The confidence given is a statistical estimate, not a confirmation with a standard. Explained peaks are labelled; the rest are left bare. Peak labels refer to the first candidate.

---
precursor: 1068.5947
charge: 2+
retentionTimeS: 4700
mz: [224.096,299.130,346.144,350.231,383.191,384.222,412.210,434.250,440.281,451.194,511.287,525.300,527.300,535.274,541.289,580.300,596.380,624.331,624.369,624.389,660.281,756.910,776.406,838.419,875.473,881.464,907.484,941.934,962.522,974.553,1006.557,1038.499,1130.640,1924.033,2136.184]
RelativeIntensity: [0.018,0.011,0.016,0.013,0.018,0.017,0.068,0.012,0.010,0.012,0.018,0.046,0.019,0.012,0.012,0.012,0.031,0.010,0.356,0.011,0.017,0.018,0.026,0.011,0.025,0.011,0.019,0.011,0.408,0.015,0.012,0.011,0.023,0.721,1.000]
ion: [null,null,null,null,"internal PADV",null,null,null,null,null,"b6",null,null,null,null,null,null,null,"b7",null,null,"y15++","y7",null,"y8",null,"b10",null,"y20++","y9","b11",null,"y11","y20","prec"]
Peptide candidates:
1) IVPSGGLPADVGVVVDNISTVK (prob. 90%)
Calculated mass: 2135.1838 Da
Bond coverage: 8 of 21
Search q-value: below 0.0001
Order taken from the database: I1-V2, P3-G6, P8-D10, G12-V13, D16-K22

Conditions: The protease used was trypsin.